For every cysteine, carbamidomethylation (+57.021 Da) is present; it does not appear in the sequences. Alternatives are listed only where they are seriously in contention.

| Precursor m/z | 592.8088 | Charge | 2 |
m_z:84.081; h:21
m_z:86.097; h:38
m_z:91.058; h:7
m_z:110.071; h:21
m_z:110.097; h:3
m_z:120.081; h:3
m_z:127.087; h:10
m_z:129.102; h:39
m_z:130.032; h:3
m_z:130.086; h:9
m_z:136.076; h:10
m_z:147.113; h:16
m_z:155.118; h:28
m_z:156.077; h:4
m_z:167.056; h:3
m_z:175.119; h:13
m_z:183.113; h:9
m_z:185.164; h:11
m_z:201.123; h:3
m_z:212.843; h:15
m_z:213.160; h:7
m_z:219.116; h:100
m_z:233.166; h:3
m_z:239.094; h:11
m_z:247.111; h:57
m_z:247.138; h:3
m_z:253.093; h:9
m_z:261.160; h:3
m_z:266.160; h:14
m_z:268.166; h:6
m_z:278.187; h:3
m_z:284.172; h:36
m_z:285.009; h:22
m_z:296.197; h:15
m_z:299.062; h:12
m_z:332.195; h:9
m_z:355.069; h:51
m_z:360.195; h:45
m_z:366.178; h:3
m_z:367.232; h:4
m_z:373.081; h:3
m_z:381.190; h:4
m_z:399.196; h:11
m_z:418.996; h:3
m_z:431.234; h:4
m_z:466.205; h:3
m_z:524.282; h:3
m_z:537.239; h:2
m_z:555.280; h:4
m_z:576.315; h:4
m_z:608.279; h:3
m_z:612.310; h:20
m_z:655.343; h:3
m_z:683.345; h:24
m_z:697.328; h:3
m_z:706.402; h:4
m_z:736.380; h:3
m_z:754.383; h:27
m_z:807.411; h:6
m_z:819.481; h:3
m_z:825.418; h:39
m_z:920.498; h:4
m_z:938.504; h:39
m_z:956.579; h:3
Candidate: M[Oxidation]VLAAAGGVDHK (very strong, 99%)
Modified residues: oxidation on M1
Molecular formula: C50H85N15O16S
Mass error: +0.9 ppm
Bond coverage: 8 of 11
Protein: Mitochondrial-processing peptidase subunit beta (DPMN_120797, A0A9D4JT09)
Residues: 230-241
Taxon: Dreissena polymorpha
Precursor neutral mass: 1183.603 Da
Order not fixed by the main ion series: M1-V2, G7-V9
Ion assignments:
147.113	y1
284.172	y2
399.196	y3
612.310	y6
683.345	y7
754.383	y8
825.418	y9
938.504	y10
247.111	b2
360.195	b3
431.234	b4
129.102	y1-H2O
130.086	y1-NH3
266.160	y2-H2O
381.190	y3-H2O
807.411	y9-H2O
920.498	y10-H2O
183.113	b2-CH4SO
296.197	b3-CH4SO
367.232	b4-CH4SO
219.116	a2
185.164	internal-VL-CO
213.160	internal-VL
253.093	internal-DH
84.081	Imm-K-NH3
86.097	Imm-L/I
110.071	Imm-H

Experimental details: The sample was sourced from Dreissena polymorpha. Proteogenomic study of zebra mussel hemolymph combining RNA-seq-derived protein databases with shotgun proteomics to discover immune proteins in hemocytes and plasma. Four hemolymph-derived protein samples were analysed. Cleaved with trypsin. Instrument = Q Exactive.